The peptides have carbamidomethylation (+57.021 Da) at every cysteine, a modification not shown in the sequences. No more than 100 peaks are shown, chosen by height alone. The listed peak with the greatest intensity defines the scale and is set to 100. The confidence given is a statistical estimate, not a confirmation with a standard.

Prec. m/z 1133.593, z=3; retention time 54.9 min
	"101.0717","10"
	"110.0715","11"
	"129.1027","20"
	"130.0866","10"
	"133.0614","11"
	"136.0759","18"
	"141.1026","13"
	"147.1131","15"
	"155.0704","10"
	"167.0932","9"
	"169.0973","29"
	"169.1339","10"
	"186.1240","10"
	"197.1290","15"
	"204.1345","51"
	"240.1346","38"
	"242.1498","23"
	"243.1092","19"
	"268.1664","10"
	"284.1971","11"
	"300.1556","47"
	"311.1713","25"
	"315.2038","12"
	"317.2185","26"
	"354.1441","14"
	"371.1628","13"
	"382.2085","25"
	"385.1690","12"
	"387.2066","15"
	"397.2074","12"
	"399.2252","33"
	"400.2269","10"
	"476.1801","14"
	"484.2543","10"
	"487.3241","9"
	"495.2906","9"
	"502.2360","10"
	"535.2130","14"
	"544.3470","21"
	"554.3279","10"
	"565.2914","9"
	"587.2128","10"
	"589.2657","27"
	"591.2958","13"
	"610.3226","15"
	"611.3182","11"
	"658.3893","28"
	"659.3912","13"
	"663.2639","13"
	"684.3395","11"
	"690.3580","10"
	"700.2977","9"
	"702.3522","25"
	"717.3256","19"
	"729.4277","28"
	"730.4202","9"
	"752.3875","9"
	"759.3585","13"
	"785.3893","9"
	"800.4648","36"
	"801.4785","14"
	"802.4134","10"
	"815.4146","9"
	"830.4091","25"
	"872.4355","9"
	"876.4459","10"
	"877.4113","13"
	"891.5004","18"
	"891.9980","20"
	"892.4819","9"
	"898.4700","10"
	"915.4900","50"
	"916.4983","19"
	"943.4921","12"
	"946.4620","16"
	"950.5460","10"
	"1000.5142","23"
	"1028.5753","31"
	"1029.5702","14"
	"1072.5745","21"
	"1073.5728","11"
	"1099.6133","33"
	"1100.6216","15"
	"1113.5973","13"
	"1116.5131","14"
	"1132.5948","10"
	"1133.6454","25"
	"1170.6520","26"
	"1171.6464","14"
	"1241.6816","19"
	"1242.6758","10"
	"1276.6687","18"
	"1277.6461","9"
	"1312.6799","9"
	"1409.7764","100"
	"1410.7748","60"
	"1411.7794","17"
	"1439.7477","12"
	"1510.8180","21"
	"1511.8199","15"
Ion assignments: 147.1131 y1 +K, 204.1345 y2 +G, 317.2185 y3 +I, 487.3241 y5 +GL, 544.3470 y6 +G, 658.3893 y7 +N, 729.4277 y8 +A, 800.4648 y9 +A, 915.4900 y10 +D, 1028.5753 y11 +L, 1099.6133 y12 +A, 1170.6520 y13 +A, 1241.6816 y14 +A, 1409.7764 y16 +PA, 1510.8180 y17 +T, 242.1498 b2 +LQ, 717.3256 b6, 830.4091 b7 +L, 943.4921 b8 +L, 1000.5142 b9 +G, 1113.5973 b10 +I, 1276.6687 b11 +Y, 129.1027 y1-H2O, 130.0866 y1-NH3, 186.1240 y2-H2O, 898.4700 y10-NH3, 311.1713 b3-H2O, 587.2128 b5-NH3, 700.2977 b6-NH3, 802.4134 a7, 141.1026 int(PA-CO), 169.0973 int(PA), 240.1346 int(PAA), 243.1092 int(NQ), 284.1971 int(LLG), 300.1556 int(ALD), 382.2085 int(PAAAA), 387.2066 int(CLL), 476.1801 int(SDCL), 484.2543 int(NQQL), 495.2906 int(PAAAAL), 502.2360 int(DCLL), 535.2130 int(YENQ), 101.0717 Imm-Q, 136.0759 Imm-Y, 659.3912 y7 iso1, 916.4983 y10 iso1, 1029.5702 y11 iso1, 1100.6216 y12 iso1, 1171.6464 y13 iso1, 1242.6758 y14 iso1, 1410.7748 y16 iso1, 1411.7794 y16 iso2, 1511.8199 y17 iso1
Suggested sequence: LQSDCLLLGIYENQQLTPAAAALDAANGGLIGK (99%)
Modified residues: only the fixed ones
Elemental formula: C148H244N40O49S
Share of listed intensity explained: 66%
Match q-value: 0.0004
From protein: Probable cytosol aminopeptidase (pepA, A0A177N2R3)
Position in protein: 13-45

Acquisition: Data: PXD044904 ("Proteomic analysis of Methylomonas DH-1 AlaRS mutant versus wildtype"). The origin of the sample is Methylomonas sp. Recorded for this sample: strain: DH-1; material: cells; medium: nitrate mineral salts medium with 20% methane. Digestion was done with trypsin. Mass spectrometer Q Exactive Plus, fragmentation HCD.